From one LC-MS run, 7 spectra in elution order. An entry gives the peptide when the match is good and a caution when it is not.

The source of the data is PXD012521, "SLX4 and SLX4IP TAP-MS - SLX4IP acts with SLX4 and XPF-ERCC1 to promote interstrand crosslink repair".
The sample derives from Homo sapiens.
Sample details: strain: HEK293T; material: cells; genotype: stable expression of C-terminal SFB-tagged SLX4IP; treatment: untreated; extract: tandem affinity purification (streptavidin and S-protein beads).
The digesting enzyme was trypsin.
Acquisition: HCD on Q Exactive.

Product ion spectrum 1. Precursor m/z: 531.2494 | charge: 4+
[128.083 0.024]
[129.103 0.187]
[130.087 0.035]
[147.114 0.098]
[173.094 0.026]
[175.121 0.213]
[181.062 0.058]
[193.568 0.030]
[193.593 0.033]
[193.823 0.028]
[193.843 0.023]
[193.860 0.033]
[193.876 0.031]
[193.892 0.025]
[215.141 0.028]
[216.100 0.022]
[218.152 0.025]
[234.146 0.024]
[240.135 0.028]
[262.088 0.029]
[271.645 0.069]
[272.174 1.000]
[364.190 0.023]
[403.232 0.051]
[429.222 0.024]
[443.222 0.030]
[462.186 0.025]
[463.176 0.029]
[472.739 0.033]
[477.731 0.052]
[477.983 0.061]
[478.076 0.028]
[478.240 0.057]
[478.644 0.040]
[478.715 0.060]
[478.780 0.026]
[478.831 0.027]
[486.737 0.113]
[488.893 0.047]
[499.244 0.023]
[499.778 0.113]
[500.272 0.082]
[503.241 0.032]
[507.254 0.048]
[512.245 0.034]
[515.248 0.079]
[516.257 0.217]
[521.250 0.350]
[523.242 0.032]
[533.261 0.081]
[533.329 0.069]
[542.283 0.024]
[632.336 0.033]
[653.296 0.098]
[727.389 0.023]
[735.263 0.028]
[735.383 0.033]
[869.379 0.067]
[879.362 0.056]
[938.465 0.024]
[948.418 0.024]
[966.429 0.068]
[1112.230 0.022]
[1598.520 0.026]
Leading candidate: RRNDGQASSSPPSESM[Dioxidation]GQAK
Match confidence: probable
Calculated mass: 2120.9505 Da
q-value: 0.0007
Source protein: Protein SLX4IP (SLX4IP, Q5VYV7)
Protein positions: 204-223
Fragment ions:
147.114,y1
218.152,y2
403.232,y4
653.296,y6
869.379,y8
966.429,y9
542.283,b4
271.645,b4²⁺
364.190,b6²⁺
443.222,b8²⁺
486.737,b9²⁺
129.103,y1-H2O
130.087,y1-NH3
948.418,y9-H2O
523.242,y10-H2O²⁺
477.731,b9-H2O²⁺
521.250,b10-H2O²⁺

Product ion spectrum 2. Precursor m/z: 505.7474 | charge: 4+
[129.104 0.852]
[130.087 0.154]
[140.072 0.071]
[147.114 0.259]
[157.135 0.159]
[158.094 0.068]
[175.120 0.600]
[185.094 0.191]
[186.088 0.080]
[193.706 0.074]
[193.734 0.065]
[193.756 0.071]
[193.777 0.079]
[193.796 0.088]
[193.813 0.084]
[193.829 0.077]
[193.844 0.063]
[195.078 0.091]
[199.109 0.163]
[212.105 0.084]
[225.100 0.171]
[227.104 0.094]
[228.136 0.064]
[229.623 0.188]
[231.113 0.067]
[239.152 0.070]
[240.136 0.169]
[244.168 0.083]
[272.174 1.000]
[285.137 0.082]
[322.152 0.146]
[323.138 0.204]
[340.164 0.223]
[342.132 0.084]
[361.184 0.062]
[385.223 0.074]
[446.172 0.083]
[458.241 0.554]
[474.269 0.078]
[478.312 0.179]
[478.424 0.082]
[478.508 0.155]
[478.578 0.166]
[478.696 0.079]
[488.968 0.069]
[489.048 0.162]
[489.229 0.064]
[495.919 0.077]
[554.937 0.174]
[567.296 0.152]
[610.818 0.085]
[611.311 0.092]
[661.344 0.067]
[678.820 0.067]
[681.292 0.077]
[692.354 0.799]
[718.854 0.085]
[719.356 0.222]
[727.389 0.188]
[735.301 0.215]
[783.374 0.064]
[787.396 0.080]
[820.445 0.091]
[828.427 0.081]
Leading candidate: QTQPEDTSGQQKPHPGER
Match confidence: secure
Calculated mass: 2018.9406 Da
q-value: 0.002
Source protein: Protein SLX4IP (SLX4IP, Q5VYV7)
Protein positions: 245-262
Cleavage: one end was not made by the enzyme
Fragment ions:
175.120,y1
361.184,y3
458.241,y4
229.623,y4²⁺
692.354,y6
820.445,y7
567.296,y10²⁺
610.818,y11²⁺
661.344,y12²⁺
718.854,y13²⁺
783.374,y14²⁺
554.937,y15³⁺
158.094,y1-NH3
212.105,b2-H2O
340.164,b3-H2O
681.292,b6-H2O
342.132,internal-PED
385.223,internal-QQK

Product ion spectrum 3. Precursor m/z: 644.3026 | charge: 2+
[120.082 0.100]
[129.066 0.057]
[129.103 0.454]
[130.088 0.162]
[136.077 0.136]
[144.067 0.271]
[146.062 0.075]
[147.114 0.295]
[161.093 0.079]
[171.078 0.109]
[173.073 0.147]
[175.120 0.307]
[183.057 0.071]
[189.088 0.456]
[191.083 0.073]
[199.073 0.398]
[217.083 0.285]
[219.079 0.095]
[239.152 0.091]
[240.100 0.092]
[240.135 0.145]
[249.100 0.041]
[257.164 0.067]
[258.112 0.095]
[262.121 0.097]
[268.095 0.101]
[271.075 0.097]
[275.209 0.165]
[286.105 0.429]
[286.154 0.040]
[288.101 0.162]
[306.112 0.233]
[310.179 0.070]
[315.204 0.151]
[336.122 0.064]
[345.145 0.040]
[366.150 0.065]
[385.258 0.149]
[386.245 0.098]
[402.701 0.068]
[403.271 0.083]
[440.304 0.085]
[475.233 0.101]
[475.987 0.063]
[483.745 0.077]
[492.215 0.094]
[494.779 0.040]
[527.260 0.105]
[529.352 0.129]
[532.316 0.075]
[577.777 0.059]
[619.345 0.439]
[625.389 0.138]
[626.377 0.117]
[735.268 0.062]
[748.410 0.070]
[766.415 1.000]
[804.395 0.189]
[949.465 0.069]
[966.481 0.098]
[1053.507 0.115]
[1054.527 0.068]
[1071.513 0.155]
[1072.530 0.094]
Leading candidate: DTSW[Dioxidation]FSEQKK
Match confidence: probable
Calculated mass: 1286.5779 Da
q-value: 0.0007
Source protein: Protein SLX4IP (SLX4IP, Q5VYV7)
Protein positions: 29-38
Fragment ions:
147.114,y1
275.209,y2
403.271,y3
532.316,y4
619.345,y5
310.179,y5²⁺
766.415,y6
1071.513,y8
217.083,b2
129.103,y1-H2O
130.088,y1-NH3
385.258,y3-H2O
386.245,y3-NH3
748.410,y6-H2O
966.481,y7-H2O
483.745,y7-H2O²⁺
1053.507,y8-H2O
527.260,y8-H2O²⁺
577.777,y9-H2O²⁺
199.073,b2-H2O
286.105,b3-H2O
189.088,a2
240.100,internal-EQ-H2O
257.164,internal-QK
258.112,internal-EQ
288.101,internal-SW[Dioxidation]-H2O
306.112,internal-SW[Dioxidation]
345.145,internal-SEQ
366.150,internal-W[Dioxidation]F
492.215,internal-FSEQ
120.082,imm F

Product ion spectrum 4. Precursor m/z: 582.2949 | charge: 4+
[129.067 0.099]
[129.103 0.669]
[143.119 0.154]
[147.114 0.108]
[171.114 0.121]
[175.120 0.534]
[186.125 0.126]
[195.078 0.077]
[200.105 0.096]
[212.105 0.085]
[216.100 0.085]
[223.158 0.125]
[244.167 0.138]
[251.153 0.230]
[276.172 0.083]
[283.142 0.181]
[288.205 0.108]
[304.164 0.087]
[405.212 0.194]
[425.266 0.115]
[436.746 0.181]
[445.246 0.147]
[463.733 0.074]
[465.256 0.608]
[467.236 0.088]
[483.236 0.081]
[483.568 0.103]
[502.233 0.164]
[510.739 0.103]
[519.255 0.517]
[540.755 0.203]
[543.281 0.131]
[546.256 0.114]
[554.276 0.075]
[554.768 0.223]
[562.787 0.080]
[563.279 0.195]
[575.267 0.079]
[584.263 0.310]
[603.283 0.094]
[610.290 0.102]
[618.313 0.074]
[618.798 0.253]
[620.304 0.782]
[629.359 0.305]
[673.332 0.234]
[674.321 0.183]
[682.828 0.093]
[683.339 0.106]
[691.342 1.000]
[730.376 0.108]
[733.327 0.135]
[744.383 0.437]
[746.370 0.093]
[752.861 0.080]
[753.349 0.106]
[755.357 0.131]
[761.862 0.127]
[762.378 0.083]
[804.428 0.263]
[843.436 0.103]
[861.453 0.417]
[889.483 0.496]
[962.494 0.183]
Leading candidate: HLM[Oxidation]KNN[Deamidated]PGQAQQTGLATNTER
Match confidence: uncertain
Other contenders: HLM[Oxidation]KN[Deamidated]NPGQAQQTGLATNTER - uncertain; HLMKN[Deamidated]NP[Oxidation]GQAQQTGLATNTER - outside chance
The site of the modification is ambiguous.
Source protein: Protein SLX4IP (SLX4IP, Q5VYV7)
Protein positions: 369-389
Fragment ions (first sequence):
175.120,y1
304.164,y2
405.212,y3
519.255,y4
620.304,y5
691.342,y6
804.428,y7
861.453,y8
962.494,y9
251.153,b2
755.357,b6
554.768,b10²⁺
618.798,b11²⁺
682.828,b12²⁺
761.862,b14²⁺
502.233,y4-NH3
603.283,y5-NH3
673.332,y6-H2O
674.321,y6-NH3
843.436,y8-H2O
510.739,b9-NH3²⁺
546.256,b10-NH3²⁺
610.290,b11-NH3²⁺
752.861,b14-H2O²⁺
753.349,b14-NH3²⁺
223.158,a2
143.119,internal-GL-CO
171.114,internal-GL
200.105,internal-QA
216.100,internal-TN
283.142,internal-PGQ

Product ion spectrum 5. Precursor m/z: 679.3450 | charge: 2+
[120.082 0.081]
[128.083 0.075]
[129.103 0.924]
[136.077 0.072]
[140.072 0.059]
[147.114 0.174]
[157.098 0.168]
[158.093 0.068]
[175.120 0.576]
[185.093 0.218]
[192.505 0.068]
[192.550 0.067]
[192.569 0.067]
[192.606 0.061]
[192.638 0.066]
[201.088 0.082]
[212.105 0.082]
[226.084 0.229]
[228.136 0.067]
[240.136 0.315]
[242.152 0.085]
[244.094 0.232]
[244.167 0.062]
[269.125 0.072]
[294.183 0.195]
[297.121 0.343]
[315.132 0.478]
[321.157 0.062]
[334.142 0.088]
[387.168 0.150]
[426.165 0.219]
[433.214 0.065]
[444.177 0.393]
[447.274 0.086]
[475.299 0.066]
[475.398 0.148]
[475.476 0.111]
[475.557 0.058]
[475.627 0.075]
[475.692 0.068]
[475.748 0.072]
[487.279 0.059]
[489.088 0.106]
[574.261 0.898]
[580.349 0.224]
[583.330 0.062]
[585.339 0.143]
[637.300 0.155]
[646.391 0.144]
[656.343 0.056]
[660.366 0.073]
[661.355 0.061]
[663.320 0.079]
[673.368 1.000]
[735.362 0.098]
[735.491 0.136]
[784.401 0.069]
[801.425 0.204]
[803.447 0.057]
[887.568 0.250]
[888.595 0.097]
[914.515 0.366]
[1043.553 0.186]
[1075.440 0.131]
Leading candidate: [Formyl]-NTAELQPESGKR
Match confidence: probable
Calculated mass: 1356.6634 Da
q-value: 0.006
Source protein: Protein phosphatase 1G (PPM1G, O15355)
Protein positions: 509-520
Fragment ions:
175.120,y1
447.274,y4
673.368,y6
801.425,y7
914.515,y8
1043.553,y9
244.094,b2
315.132,b3
444.177,b4
158.093,y1-NH3
656.343,y6-NH3
784.401,y7-NH3
226.084,b2-H2O
297.121,b3-H2O
426.165,b4-H2O

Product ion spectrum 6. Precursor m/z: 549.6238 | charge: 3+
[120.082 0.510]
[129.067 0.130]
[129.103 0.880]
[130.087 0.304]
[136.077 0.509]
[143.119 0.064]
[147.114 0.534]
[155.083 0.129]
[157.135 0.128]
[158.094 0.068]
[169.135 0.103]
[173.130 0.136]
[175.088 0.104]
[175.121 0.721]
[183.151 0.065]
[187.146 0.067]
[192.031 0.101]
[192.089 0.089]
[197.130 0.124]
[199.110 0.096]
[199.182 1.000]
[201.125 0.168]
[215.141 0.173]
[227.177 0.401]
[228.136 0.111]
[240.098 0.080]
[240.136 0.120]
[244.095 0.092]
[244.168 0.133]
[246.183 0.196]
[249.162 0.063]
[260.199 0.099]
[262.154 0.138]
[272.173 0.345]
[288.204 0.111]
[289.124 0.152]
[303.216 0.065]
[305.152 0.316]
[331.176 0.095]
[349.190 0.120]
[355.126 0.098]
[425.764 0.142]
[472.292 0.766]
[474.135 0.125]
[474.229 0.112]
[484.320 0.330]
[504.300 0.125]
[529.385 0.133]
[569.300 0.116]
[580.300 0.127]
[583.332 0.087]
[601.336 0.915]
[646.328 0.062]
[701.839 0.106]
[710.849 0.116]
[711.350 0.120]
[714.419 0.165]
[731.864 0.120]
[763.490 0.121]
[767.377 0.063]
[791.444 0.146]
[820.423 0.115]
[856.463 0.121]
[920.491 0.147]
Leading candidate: IIEDQQESLNKW[Oxidation]K
Match confidence: probable
Calculated mass: 1645.8312 Da
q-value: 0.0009
Source protein: Lupus La protein (SSB, P05455)
Protein positions: 318-330
Fragment ions:
147.114,y1
349.190,y2
791.444,y6
920.491,y7
646.328,y10²⁺
710.849,y11²⁺
474.229,y11³⁺
767.377,y12²⁺
227.177,b2
129.103,y1-H2O
130.087,y1-NH3
580.300,y9-NH3²⁺
701.839,y11-H2O²⁺
199.182,a2
711.350,y11²⁺ M+1

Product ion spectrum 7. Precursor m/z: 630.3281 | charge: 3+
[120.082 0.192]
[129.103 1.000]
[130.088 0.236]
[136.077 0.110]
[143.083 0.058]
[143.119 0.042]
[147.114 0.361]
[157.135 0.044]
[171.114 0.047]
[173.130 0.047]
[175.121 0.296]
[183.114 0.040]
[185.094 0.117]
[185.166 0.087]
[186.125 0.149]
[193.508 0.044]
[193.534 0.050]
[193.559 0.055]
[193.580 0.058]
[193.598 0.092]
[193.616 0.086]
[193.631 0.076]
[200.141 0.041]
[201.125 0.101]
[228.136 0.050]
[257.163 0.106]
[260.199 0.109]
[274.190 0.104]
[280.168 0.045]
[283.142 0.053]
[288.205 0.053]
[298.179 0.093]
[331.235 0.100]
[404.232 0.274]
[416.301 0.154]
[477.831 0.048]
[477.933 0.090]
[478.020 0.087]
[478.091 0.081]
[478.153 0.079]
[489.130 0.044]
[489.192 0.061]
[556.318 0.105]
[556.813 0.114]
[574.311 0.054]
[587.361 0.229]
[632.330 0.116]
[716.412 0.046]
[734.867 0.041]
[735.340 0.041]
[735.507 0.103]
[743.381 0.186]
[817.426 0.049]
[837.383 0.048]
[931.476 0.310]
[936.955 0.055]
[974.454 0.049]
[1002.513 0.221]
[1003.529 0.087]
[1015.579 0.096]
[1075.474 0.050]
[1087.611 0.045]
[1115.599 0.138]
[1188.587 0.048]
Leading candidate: AGKFPSLLTHNENM[Dioxidation]VAK
Match confidence: outside chance
Fragment ions:
147.114,y1
837.383,y7
974.454,y8
1188.587,y10
743.381,y13²⁺
257.163,b3
404.232,b4
129.103,y1-H2O
130.088,y1-NH3
200.141,y2-H2O
201.125,y2-NH3
734.867,y13-NH3²⁺
193.616,b4-H2O²⁺
280.168,internal-PSL-H2O
298.179,internal-PSL
120.082,imm F